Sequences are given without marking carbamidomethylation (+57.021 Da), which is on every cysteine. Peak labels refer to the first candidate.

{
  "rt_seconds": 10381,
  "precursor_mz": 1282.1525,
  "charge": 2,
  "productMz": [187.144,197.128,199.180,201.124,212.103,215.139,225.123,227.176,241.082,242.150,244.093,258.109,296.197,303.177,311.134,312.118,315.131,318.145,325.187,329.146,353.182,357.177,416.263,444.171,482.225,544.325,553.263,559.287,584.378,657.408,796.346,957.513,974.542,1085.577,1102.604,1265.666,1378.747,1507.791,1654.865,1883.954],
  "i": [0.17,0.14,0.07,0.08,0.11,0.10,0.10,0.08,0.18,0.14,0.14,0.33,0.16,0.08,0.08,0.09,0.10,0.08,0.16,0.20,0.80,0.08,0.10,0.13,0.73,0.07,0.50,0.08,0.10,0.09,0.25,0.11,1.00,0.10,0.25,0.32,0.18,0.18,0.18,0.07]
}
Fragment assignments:
303.177 y2
416.263 y3
544.325 y4
657.408 y5
974.542 y8
1102.604 y9
1265.666 y10
1378.747 y11
1507.791 y12
1654.865 y13
225.123 b2
353.182 b3
482.225 b4
553.263 b5
796.346 b7
957.513 y8-NH3
1085.577 y9-NH3
197.128 a2
325.187 a3
242.150 internal-LQ
244.093 internal-QD
258.109 internal-QE
311.134 internal-QEA-H2O
315.131 internal-AQD
318.145 internal-PGY
329.146 internal-QEA
357.177 internal-QDL
444.171 internal-EAQD
559.287 internal-PGYLQ
Best match: (-17.03)-QLQEAQDLFELYQPGYLQLQR, firm, 99%
Modified residues: cyclisation to pyroglutamate on the N-terminus
Chemical formula: C117H175N29O36
Monoisotopic mass: 2562.2755 Da
Error: +5.8 ppm
Explained intensity: 85%
Neutral mass: 2562.290 Da
Order not fixed by the main ion series: Q1-L2, Q6-D7, P14-Y16, Q20-R21

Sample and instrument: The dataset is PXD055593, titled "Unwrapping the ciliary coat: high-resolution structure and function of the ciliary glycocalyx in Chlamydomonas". The sample is from Chlamydomonas reinhardtii. The sample: strain: M32; genotype: wild type; material: isolated cilia. Protein digestion was performed with trypsin. Precursors were fragmented using HCD; instrument: Q Exactive HF.